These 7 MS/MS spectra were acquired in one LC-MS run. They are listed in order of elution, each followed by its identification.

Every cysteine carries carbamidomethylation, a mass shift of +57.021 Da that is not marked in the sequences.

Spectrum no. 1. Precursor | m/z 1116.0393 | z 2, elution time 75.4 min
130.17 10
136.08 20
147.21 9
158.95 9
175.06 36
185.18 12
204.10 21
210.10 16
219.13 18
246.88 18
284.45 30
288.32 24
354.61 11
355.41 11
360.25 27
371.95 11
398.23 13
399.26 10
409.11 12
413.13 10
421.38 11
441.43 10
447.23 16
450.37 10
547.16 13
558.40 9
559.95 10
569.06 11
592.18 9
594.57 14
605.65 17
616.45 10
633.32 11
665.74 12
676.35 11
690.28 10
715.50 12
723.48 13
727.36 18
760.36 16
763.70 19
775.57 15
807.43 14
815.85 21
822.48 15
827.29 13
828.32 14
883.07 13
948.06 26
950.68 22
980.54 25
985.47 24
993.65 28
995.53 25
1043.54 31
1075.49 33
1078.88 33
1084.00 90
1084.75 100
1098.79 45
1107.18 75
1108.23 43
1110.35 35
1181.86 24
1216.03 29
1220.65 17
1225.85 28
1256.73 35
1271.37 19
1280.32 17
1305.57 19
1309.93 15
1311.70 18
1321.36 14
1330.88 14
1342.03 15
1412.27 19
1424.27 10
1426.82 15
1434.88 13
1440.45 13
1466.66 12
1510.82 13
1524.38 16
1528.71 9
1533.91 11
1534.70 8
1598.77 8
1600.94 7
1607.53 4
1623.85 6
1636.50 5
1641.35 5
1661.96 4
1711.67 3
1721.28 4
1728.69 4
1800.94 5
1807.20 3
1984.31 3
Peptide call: M(+15.99)VLSGEGSDEILGGYLYFHK
Estimated probability: 90%
Other possibilities: -
Modifications: oxidation on M1 | Chemical formula: C101H151N23O32S | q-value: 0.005 | Order not fixed by the main ion series: M1-V2, G5-E6, S8-Y17
Explained peaks:
m/z 147.21: y1 +K
m/z 284.45: y2 +H
m/z 1598.77: y14
m/z 246.88: b2 +M(+15.99)V
m/z 360.25: b3 +L
m/z 447.23: b4 +S
m/z 633.32: b6 +GE
m/z 690.28: b7 +G
m/z 1800.94: b17
m/z 130.17: y1-NH3
m/z 413.13: y3-H2O
m/z 219.13: a2
m/z 1107.18: precursor-H2O^2
m/z 136.08: imm Y

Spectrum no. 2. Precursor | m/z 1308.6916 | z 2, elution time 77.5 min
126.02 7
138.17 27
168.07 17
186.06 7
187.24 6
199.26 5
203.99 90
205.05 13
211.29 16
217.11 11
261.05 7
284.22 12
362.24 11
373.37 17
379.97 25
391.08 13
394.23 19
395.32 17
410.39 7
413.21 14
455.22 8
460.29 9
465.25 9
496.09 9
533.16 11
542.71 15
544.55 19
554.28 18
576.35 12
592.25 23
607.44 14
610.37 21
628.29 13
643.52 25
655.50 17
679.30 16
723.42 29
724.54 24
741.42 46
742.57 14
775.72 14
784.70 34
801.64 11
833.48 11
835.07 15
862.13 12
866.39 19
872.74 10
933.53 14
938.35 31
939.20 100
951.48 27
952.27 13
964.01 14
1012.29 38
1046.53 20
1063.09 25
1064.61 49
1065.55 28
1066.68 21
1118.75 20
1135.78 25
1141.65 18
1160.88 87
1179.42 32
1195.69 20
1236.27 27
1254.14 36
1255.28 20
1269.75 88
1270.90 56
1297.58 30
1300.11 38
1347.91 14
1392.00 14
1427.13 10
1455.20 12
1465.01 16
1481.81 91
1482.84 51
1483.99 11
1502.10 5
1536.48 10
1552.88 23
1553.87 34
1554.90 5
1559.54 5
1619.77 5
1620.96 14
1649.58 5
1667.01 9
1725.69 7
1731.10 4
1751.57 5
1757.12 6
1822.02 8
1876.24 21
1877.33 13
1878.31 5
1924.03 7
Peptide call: YSEITFPILAPDPATNKDVHFLK
Estimated probability: 99%
Other possibilities: -
Modifications: none | Chemical formula: C123H186N28O35 | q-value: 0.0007 | Order not fixed by the main ion series: Y1-T5, P7-I8, P11-D12, P13-N16, K17-D18, V19-F21, L22-K23
Explained peaks:
m/z 643.52: y5
m/z 1269.75: y11
m/z 1481.81: y13 +PD
m/z 1552.88: y14 +A
m/z 833.48: y15^2 +L
m/z 938.35: y17^2 +PI
m/z 1012.29: y18^2 +F
m/z 741.42: b6
m/z 951.48: b8 +PI
m/z 1064.61: b9 +L
m/z 1135.78: b10 +A
m/z 1731.10: b16
m/z 1179.42: b21^2
m/z 362.24: b3-H2O
m/z 576.35: b5-H2O
m/z 723.42: b6-H2O
m/z 933.53: b8-H2O
m/z 1046.53: b9-H2O
m/z 465.25: a4
m/z 1300.11: precursor-H2O^2
m/z 742.57: b6 M+1
m/z 1065.55: b9 M+1
m/z 1270.90: y11 M+1
m/z 1482.84: y13 M+1

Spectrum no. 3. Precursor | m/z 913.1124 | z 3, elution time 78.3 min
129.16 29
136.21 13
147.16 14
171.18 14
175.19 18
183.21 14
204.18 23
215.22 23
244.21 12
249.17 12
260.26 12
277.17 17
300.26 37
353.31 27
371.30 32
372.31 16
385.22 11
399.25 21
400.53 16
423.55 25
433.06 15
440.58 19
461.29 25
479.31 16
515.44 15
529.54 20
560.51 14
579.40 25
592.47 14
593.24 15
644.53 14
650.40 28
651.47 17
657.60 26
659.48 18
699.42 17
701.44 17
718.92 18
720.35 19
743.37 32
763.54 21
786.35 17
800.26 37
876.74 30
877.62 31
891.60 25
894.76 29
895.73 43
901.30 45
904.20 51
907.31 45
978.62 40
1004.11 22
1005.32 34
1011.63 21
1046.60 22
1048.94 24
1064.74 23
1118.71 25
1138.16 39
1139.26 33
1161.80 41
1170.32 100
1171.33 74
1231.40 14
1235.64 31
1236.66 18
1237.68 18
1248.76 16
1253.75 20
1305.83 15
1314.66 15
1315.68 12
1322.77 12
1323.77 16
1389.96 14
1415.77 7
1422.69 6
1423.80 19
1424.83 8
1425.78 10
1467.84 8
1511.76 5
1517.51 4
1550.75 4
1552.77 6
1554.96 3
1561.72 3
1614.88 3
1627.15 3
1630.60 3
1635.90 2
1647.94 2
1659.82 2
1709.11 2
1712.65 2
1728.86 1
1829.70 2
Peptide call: FEALAAHDACVETSGSLNTIATSLMK
Estimated probability: 90%
Other possibilities: -
Modifications: only the fixed ones | Chemical formula: C116H189N31O41S2 | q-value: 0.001 | Order not fixed by the main ion series: F1-E2, A3-L4, A5-V11, G15-L17, T22-M25
Explained peaks:
m/z 147.16: y1 +K
m/z 579.40: y5
m/z 650.40: y6 +A
m/z 763.54: y7 +I
m/z 433.06: y8^2 +T
m/z 978.62: y9 +N
m/z 1235.64: y12 +GSL
m/z 1322.77: y13 +S
m/z 1423.80: y14 +T
m/z 1552.77: y15 +E
m/z 1231.40: y24^2
m/z 277.17: b2 +FE
m/z 461.29: b4 +AL
m/z 593.24: b11^2
m/z 1314.66: b12 +E
m/z 1415.77: b13 +T
m/z 129.16: y1-H2O
m/z 699.42: b13-H2O^2
m/z 249.17: a2
m/z 907.31: precursor-H2O^3
m/z 1236.66: y12 M+1
m/z 1315.68: b12 M+1
m/z 1424.83: y14 M+1

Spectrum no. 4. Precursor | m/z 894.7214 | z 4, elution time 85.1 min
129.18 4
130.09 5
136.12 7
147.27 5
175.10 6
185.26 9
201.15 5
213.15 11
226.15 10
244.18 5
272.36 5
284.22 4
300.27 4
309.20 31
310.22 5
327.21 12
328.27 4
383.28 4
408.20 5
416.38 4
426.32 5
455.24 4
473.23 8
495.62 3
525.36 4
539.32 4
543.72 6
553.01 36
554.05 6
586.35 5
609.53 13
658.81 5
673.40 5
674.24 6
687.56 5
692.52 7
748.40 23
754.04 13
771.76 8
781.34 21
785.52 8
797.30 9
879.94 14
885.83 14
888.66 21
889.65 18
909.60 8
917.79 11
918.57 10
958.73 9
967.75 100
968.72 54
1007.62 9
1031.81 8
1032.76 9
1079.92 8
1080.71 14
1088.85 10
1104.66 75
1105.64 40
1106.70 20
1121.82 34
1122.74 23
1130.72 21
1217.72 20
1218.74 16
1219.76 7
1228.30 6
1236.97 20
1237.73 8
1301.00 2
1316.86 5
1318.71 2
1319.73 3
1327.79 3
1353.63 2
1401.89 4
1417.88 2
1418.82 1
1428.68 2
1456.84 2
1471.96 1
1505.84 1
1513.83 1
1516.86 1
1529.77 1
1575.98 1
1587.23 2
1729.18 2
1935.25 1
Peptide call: IVCANCHLANKPVDIEVPQTVLPDTVFEAVVK
Estimated probability: 90%
Other possibilities: -
Modifications: only the fixed ones | Chemical formula: C159H259N41O48S2 | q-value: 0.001 | Protein: Cytochrome f (petA, P56771) | Location: 54-85 | Species: Arabidopsis thaliana | Order not fixed by the main ion series: I1-V2, C3-D14, I15-E16, P18-Q19, D24-V26, F27-E28, A29-V31
Explained peaks:
m/z 147.27: y1 +K
m/z 416.38: y4 +AVV
m/z 692.52: y6 +FE
m/z 1007.62: y9 +DTV
m/z 1104.66: y10 +P
m/z 553.01: y10^2
m/z 1217.72: y11 +L
m/z 609.53: y11^2
m/z 1316.86: y12 +V
m/z 1417.88: y13 +T
m/z 213.15: b2 +IV
m/z 797.30: b14^2
m/z 917.79: b16^2 +IE
m/z 967.75: b17^2 +V
m/z 1079.92: b19^2 +PQ
m/z 1130.72: b20^2 +T
m/z 754.04: b20^3
m/z 1236.97: b22^2 +VL
m/z 129.18: y1-H2O
m/z 130.09: y1-NH3
m/z 327.21: y3-H2O
m/z 426.32: b4-H2O
m/z 958.73: b17-H2O^2
m/z 185.26: a2
m/z 1121.82: b20-H2O^2 or y30^3
m/z 1105.64: y10 M+1
m/z 1218.74: y11 M+1
m/z 1418.82: y13 M+1

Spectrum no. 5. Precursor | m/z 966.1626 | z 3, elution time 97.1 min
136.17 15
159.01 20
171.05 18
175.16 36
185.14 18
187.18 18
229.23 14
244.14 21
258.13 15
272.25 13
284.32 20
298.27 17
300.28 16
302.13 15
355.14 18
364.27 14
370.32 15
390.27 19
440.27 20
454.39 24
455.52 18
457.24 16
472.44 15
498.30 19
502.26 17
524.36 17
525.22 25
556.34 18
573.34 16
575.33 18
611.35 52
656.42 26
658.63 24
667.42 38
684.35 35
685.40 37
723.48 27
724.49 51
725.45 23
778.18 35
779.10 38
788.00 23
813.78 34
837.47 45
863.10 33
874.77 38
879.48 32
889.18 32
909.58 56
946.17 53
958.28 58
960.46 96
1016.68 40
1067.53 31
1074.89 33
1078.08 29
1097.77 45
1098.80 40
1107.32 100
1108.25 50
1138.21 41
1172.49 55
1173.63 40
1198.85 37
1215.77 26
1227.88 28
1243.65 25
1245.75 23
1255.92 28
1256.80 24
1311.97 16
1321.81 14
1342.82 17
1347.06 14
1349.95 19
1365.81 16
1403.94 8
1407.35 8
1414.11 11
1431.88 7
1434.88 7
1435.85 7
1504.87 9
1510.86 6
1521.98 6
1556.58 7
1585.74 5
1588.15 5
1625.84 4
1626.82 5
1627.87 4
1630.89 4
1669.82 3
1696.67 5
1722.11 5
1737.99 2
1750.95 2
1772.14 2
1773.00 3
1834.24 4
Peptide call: WGVNVQPLSGSPANFAVYTAILSPHDR
Estimated probability: 99%
Other possibilities: -
Modifications: none | Chemical formula: C132H198N36O38 | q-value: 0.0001 | Order not fixed by the main ion series: W1-G2, V3-N4, P7-S9, G10-F15, Y18-A20, P24-D26
Explained peaks:
m/z 175.16: y1 +R
m/z 524.36: y4 +PHD
m/z 611.35: y5 +S
m/z 724.49: y6 +L
m/z 837.47: y7 +I
m/z 1172.49: y10 +YTA
m/z 1342.82: y12 +AV
m/z 958.28: y18^2
m/z 1107.32: y21^2 +PLS
m/z 244.14: b2 +WG
m/z 457.24: b4 +VN
m/z 229.23: b4^2
m/z 556.34: b5 +V
m/z 684.35: b6 +Q
m/z 778.18: b15^2
m/z 1625.84: b16 +A
m/z 813.78: b16^2
m/z 863.10: b17^2 +V
m/z 272.25: y2-H2O
m/z 1585.74: y14-H2O
m/z 440.27: b4-NH3
m/z 1078.08: b21-H2O^2
m/z 656.42: a6
m/z 960.46: precursor-H2O^3
m/z 136.17: imm Y
m/z 725.45: y6 M+1
m/z 1173.63: y10 M+1
m/z 1626.82: b16 M+1

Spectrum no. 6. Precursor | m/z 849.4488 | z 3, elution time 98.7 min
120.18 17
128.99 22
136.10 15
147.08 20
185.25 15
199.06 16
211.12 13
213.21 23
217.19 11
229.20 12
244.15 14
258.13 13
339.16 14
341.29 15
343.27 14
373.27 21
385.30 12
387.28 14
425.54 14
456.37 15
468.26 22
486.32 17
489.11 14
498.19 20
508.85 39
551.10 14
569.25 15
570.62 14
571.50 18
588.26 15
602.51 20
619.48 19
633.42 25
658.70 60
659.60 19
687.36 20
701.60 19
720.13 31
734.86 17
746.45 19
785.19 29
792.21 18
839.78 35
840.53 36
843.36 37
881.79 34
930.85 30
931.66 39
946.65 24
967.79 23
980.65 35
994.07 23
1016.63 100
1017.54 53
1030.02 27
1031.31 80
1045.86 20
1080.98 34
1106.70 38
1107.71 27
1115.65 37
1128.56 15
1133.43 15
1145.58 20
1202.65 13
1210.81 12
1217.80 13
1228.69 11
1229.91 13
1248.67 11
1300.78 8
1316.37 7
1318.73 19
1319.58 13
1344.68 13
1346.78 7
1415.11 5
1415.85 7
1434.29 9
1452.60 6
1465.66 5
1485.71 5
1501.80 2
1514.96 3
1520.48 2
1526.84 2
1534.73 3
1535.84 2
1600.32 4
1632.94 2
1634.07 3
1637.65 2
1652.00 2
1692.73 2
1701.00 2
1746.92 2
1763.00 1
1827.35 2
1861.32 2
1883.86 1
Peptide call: LGSEVTVVEFAADIVPAMDGEIRK
Estimated probability: 90%
Other possibilities: -
Modifications: none | Chemical formula: C112H184N28O37S | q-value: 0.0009 | Order not fixed by the main ion series: L1-S3, A11-D13, P16-R23
Explained peaks:
m/z 147.08: y1 +K
m/z 1016.63: y9
m/z 508.85: y9^2
m/z 1115.65: y10 +V
m/z 1228.69: y11 +I
m/z 1485.71: y14 +AAD
m/z 1632.94: y15 +F
m/z 881.79: y16^2 +E
m/z 588.26: y16^3
m/z 930.85: y17^2 +V
m/z 980.65: y18^2 +V
m/z 1031.31: y19^2 +T
m/z 1080.98: y20^2 +V
m/z 1145.58: y21^2 +E
m/z 258.13: b3 +LGS
m/z 387.28: b4 +E
m/z 486.32: b5 +V
m/z 1318.73: b13
m/z 1210.81: y11-H2O
m/z 468.26: b5-H2O
m/z 569.25: b6-H2O
m/z 1300.78: b13-H2O
m/z 602.51: y5 or b12^2
m/z 843.36: precursor-H2O^3
m/z 120.18: imm F
m/z 1017.54: y9 M+1
m/z 1319.58: b13 M+1

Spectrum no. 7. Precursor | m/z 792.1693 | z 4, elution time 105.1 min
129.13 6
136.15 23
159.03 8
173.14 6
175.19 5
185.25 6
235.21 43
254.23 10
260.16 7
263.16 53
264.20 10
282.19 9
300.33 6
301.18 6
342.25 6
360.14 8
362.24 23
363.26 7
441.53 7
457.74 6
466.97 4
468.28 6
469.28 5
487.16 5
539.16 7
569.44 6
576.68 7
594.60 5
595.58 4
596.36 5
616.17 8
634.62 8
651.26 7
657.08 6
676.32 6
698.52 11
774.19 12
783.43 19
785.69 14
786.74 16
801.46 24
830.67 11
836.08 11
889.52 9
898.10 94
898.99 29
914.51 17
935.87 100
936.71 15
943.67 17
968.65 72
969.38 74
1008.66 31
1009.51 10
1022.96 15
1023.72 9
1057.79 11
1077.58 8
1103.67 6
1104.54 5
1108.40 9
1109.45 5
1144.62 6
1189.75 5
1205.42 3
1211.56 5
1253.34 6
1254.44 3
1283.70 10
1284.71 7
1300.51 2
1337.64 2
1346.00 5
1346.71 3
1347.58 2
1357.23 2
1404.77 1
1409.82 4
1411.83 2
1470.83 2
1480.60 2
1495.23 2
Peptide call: VYVIGEEGILKELELAGFQYLGGPDDGKR
Estimated probability: 99%
Other possibilities: -
Modifications: none | Chemical formula: C144H225N35O45 | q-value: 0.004 | Order not fixed by the main ion series: G5-E6, E7-G8, K11-L15, G17-F18, G22-D26, G27-K28
Explained peaks:
m/z 175.19: y1 +R
m/z 360.14: y3 +GK
m/z 801.46: y8
m/z 914.51: y9 +L
m/z 457.74: y9^2
m/z 1077.58: y10 +Y
m/z 1205.42: y11 +Q
m/z 1409.82: y13 +GF
m/z 1480.60: y14 +A
m/z 698.52: y19^3
m/z 1103.67: y20^2 +L
m/z 774.19: y21^3 +I
m/z 1253.34: y23^2 +EG
m/z 836.08: y23^3
m/z 898.10: y25^3 +GE
m/z 935.87: y26^3 +I
m/z 968.65: y27^3 +V
m/z 1022.96: y28^3 +Y
m/z 263.16: b2 +VY
m/z 362.24: b3 +V
m/z 342.25: y3-H2O
m/z 783.43: y8-H2O
m/z 235.21: a2
m/z 786.74: b14^2 or y22-H2O^3
m/z 136.15: imm Y
m/z 363.26: b3 M+1

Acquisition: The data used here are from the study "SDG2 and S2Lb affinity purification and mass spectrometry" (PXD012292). The sample under study is from Arabidopsis thaliana. Affinity purification-mass spectrometry was used to identify proteins interacting with the Arabidopsis histone H3K4 methyltransferase SDG2 and the COMPASS-like subunit S2Lb. Immunoprecipitates from myc-SDG2 and S2Lb-GFP expressing seedlings were compared with wild-type seedling controls across biological replicates. Sample details: material: seedlings; time: 10 days old. Protease: trypsin. The mass spectrometer used for acquisition was Orbitrap Fusion. MS2 resolution: low (0.5 m/z tolerance).